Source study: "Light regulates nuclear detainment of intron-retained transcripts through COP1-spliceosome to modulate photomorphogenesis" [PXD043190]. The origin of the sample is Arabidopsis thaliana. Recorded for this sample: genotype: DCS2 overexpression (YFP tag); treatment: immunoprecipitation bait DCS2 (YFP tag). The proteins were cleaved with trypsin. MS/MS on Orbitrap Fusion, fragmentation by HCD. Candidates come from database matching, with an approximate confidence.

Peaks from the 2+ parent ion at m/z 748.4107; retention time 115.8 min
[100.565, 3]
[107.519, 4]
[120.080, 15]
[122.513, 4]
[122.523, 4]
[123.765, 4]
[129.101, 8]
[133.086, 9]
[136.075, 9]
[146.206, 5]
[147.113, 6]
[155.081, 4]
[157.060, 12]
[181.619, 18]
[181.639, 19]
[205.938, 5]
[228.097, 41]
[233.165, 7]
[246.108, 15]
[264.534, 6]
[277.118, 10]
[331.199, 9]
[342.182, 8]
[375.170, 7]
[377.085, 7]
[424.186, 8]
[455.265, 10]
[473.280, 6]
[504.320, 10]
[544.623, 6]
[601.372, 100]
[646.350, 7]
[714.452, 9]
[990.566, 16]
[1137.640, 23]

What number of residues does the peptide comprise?
The peptide is 13 residues long.

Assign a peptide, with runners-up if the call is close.
#1 SSALFEFLPPFIK, 0.99

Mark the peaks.
147.113 -> y1+ +K, 504.320 -> y4+ +PFI, 601.372 -> y5+ +P, 714.452 -> y6+ +L, 990.566 -> y8+ +EF, 1137.640 -> y9+ +F, 246.108 -> b3+ +SSA, 129.101 -> y1-H2O+, 157.060 -> b2-H2O+, 228.097 -> b3-H2O+, 277.118 -> FE internal, 342.182 -> PPF internal, 424.186 -> FEF internal, 455.265 -> FLPP internal, 120.080 -> imm F